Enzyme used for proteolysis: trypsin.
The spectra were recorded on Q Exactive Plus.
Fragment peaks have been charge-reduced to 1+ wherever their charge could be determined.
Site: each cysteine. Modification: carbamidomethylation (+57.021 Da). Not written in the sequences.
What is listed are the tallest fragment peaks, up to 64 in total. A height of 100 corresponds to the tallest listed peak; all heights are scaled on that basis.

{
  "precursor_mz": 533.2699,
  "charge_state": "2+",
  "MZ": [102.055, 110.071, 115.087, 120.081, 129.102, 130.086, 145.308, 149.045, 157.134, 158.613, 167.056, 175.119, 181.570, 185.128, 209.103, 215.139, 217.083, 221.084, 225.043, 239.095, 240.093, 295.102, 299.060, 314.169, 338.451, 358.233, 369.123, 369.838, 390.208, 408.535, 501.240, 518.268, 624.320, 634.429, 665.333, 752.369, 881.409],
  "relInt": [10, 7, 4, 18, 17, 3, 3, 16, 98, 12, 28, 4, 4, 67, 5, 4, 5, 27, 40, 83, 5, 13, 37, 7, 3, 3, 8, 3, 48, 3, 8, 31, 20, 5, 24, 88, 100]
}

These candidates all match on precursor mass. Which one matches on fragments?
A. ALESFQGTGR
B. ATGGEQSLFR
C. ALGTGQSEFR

A, i.e. ALESFQGTGR. Compare the matched b and y ions: 8 for A, 2 for B and 3 for C.

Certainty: secure
Interpreted peaks:
| m/z | ion |
|---|---|
| 175.119 | y1 |
| 390.208 | y4 |
| 518.268 | y5 |
| 665.333 | y6 |
| 752.369 | y7 |
| 881.409 | y8 |
| 185.128 | b2 |
| 314.169 | b3 |
| 501.240 | y5-NH3 |
| 157.134 | a2 |
| 217.083 | internal-ES |
| 102.055 | imm E |
| 120.081 | imm F |